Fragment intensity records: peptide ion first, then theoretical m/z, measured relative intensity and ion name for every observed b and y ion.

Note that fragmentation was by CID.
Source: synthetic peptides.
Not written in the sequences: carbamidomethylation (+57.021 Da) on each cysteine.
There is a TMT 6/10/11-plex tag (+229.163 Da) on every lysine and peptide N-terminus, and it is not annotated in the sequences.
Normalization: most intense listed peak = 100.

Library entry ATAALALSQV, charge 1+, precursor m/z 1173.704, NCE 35
• {402.255, 7} [b2]
• {473.292, 20} [b3]
• {544.329, 48} [b4]
• {657.413, 68} [b5]
• {728.450, 100} [b6]
• {841.534, 81} [b7]
• {928.567, 45} [b8]
• {1056.625, 34} [b9]

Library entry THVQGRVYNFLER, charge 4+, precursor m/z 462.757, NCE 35
• {175.119, 7} [y1]
• {234.642, 7} [b2^2]
• {282.661, 1} [y4^2]
• {284.176, 4} [b3^2]
• {303.514, 2} [b6^3]
• {304.162, 8} [y2]
• {331.218, 6} [b1]
• {348.206, 5} [b4^2]
• {376.716, 2} [b5^2]
• {390.891, 2} [b8^3]
• {417.246, 11} [y3]
• {427.895, 1} [y10^3]
• {428.905, 14} [b9^3]
• {454.767, 2} [b6^2]
• {468.277, 39} [b2]
• {470.748, 2} [y7^2]
• {477.928, 8} [b10^3]
• {504.301, 2} [b7^2]
• {506.604, 3} [y12^3]
• {515.623, 3} [b11^3]
• {548.799, 1} [y8^2]
• {558.637, 3} [b12^3]
• {564.314, 11} [y4]
• {567.345, 4} [b3]
• {577.309, 49} [y9^2]
• {585.833, 2} [b8^2]
• {641.339, 100} [y10^2]
• {642.854, 35} [b9^2]
• {678.357, 3} [y5]
• {690.873, 19} [y11^2]
• {716.388, 14} [b10^2]
• {772.930, 3} [b11^2]

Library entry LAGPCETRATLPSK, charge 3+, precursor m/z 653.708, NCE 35
• {280.684, 2} [y3^2]
• {343.254, 10} [b1]
• {376.276, 6} [y1]
• {414.291, 10} [b2]
• {463.308, 3} [y2]
• {471.313, 7} [b3]
• {551.843, 100} [y8^2]
• {557.797, 7} [b8^2]
• {560.361, 39} [y3]
• {568.366, 2} [b4]
• {593.316, 2} [b9^2]
• {616.364, 2} [y9^2]
• {643.840, 9} [b10^2]
• {673.445, 6} [y4]
• {700.382, 8} [b11^2]
• {728.396, 4} [b5]
• {744.906, 5} [y11^2]
• {748.908, 1} [b12^2]
• {773.416, 21} [y12^2]
• {774.492, 4} [y5]
• {792.424, 7} [b13^2]
• {808.935, 41} [y13^2]
• {845.529, 6} [y6]
• {857.439, 32} [b6]
• {958.487, 2} [b7]

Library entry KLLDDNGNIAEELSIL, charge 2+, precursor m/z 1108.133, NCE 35
• {587.428, 5} [b1]
• {664.882, 22} [b8^2]
• {700.512, 3} [b2]
• {721.424, 25} [b9^2]
• {756.943, 23} [b10^2]
• {813.596, 6} [b3]
• {821.464, 38} [b11^2]
• {885.986, 100} [b12^2]
• {928.623, 32} [b4]
• {942.528, 75} [b13^2]
• {986.044, 55} [b14^2]
• {1042.586, 11} [b15^2]
• {1043.650, 28} [b5]
• {1157.693, 5} [b6]
• {1214.714, 2} [b7]
• {1328.757, 6} [b8]
• {1441.842, 11} [b9]
• {1512.879, 8} [b10]
• {1641.921, 5} [b11]
• {1770.964, 3} [b12]

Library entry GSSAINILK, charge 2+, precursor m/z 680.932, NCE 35
• {287.192, 10} [b1]
• {358.747, 6} [y4^2]
• {374.224, 13} [b2]
• {376.276, 100} [y1]
• {415.289, 2} [y5^2]
• {461.256, 22} [b3]
• {489.360, 90} [y2]
• {532.293, 61} [b4]
• {602.444, 39} [y3]
• {645.377, 64} [b5]
• {716.487, 78} [y4]
• {759.420, 74} [b6]
• {829.571, 44} [y5]
• {872.504, 80} [b7]
• {900.608, 17} [y6]
• {985.588, 78} [b8]
• {987.640, 31} [y7]
• {1074.672, 13} [y8]